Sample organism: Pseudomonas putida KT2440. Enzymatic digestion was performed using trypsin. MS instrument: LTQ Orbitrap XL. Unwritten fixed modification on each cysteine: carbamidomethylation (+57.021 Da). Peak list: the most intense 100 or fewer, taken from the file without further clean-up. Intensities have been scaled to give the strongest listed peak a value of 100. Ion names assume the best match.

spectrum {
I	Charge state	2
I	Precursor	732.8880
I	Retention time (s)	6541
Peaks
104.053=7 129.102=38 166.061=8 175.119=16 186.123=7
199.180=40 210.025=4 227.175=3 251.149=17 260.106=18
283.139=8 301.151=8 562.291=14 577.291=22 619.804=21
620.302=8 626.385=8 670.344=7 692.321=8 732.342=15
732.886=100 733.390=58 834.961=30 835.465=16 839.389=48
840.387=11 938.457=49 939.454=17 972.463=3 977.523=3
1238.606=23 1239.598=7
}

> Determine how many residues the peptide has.
Number of residues: 13.

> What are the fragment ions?
175.119 y1 | 577.291 y5 | 692.321 y6 | 839.389 y7 | 938.457 y8 | 562.291 y10²⁺ | 1238.606 y11 | 619.804 y11²⁺ | 227.175 b2 | 626.385 b6 | 199.180 a2 | 732.886 prec²⁺ | 186.123 int GK | 301.151 int DGK | 620.302 y11²⁺ iso1 | 733.390 prec²⁺ iso1 | 840.387 y7 iso1 | 939.454 y8 iso1

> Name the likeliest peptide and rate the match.
LIDGKVFDSSVER
ID confidence: 99%

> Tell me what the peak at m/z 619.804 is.
For m/z 619.804, the assignment is y11²⁺: the last 11 residues (DGKVFDSSVER), charge 2+.